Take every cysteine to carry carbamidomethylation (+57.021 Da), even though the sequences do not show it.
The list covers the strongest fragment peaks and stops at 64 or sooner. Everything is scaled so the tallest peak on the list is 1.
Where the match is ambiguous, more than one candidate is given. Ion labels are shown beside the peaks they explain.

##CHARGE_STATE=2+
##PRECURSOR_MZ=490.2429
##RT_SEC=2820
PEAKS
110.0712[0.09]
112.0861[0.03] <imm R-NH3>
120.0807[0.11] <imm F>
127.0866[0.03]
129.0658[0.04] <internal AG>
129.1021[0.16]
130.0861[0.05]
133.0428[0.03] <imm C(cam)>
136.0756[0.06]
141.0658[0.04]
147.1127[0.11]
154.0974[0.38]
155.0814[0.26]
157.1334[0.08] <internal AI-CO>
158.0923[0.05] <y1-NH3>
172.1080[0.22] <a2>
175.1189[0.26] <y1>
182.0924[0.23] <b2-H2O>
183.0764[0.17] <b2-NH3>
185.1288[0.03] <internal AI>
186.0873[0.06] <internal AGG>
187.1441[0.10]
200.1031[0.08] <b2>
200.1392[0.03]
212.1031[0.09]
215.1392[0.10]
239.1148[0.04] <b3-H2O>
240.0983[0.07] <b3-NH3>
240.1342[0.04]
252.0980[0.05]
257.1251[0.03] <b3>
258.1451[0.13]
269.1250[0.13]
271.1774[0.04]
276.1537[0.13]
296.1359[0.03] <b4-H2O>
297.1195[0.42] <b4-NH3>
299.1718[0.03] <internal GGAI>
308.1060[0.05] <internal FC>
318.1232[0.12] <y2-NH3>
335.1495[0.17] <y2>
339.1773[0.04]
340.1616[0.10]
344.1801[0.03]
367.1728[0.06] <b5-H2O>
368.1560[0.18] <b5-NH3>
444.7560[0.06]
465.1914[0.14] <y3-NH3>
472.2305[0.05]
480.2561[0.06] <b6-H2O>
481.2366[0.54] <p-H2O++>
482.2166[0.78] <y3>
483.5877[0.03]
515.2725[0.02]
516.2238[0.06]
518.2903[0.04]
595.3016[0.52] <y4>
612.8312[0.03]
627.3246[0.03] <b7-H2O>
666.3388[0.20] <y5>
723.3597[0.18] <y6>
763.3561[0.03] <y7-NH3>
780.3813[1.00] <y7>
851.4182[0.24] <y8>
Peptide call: QAGGAIFCR (99%)
Modifications: only the fixed ones
Chemical formula: C41H66N14O12S
Calculated mass: 978.4705 Da
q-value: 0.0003
Precursor neutral mass: 978.471 Da
Order taken from the database: none

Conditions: The digestion used trypsin. These are HCD spectra acquired on Orbitrap Exploris 480.